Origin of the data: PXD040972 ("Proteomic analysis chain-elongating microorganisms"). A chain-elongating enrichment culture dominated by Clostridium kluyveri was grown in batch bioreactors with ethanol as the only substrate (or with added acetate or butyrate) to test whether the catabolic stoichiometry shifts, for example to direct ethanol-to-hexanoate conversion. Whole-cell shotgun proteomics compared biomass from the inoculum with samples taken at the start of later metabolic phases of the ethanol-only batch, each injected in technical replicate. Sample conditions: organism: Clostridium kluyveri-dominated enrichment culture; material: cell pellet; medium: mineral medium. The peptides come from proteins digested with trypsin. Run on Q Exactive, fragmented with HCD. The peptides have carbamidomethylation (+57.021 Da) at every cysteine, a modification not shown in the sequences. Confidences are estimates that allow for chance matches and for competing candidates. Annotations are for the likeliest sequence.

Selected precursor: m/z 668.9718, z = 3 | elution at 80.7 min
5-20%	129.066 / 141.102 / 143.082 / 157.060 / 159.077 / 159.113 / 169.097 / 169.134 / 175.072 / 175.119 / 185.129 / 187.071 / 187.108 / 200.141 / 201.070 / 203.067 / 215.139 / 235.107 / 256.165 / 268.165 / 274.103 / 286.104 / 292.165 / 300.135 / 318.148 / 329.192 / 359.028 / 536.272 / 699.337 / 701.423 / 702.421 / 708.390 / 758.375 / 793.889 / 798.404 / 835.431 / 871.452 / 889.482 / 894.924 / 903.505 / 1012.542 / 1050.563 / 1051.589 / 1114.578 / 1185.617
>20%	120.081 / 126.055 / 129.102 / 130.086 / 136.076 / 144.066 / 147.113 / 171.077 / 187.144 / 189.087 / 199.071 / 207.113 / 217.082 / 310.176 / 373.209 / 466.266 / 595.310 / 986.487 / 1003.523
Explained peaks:
y1-H2O+	129.10
y1-NH3+	130.09
Imm-Y	136.08
y1+	147.11
internal DA-CO	159.08
internal SD-CO	175.07
internal DA	187.07
a2+	189.09
b2-H2O+	199.07
internal AK	200.14
internal SD	203.07
b2+	217.08
internal SDA	274.10
b3-H2O+	286.10
y2-H2O+	292.17
y2+	310.18
y4+	466.27
y5+	595.31
y12-NH3++	699.34
y6+	708.39
y13++	758.38
y14++	793.89
y7+	871.45
y16++	894.92
y8+	986.49
y9+	1114.58
y10+	1185.62
Matches:
1) DTSDATDNAKDYIEGVYK (prob. 0.99)
Elemental formula: C85H129N21O35
Theoretical neutral mass: 2003.8960 Da
Bond coverage: 12 of 17
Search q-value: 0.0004
Precursor neutral mass: 2003.894 Da
Residues the ladder does not order: D1-T2, S3-D4, T6-N8, G15-V16
Another precursor seems to contribute: AALATLVYYPEK [z=2] - b2+ 143.08, b3+ 256.17, y3+ 373.21, y4+ 536.27, y6+ 798.40, y8+ 1012.54